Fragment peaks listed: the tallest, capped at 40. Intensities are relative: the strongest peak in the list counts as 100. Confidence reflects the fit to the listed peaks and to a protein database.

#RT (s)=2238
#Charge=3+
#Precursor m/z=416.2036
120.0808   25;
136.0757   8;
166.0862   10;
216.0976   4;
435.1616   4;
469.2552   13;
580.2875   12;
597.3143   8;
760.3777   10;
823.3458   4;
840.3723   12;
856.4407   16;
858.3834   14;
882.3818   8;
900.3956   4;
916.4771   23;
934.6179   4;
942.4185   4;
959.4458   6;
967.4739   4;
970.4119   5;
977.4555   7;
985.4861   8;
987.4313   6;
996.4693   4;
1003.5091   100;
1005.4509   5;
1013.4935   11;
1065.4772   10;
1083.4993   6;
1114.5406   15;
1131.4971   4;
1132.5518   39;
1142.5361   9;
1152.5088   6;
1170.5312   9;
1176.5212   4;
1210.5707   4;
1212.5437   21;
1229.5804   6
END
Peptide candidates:
1) NESRYQRFF | 99%
Modifications: none
Calculated monoisotopic mass: 1245.5891 Da
Intensity explained: 57%
Cleavages seen: 7 of 8
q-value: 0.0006
Protein: Alpha-(1,3)-fucosyltransferase 7 (FUT7, Q11130)
Location: 291-299
Organism: Homo sapiens
Observed mass: 1245.589 Da
Order not fixed by the main ion series: R7-F8
Peak labels:
y7 1003.5091
y8 1132.5518
imm F 120.0808
y6 916.4771
y8-18 1114.5406
y3 469.2552
y4-17 580.2875
y5 760.3777
y1 166.0862
imm Y 136.0757
y4 597.3143
a2 216.0976

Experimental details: The sample derives from Homo sapiens. Protease: none. Source instrument: Orbitrap Fusion Lumos.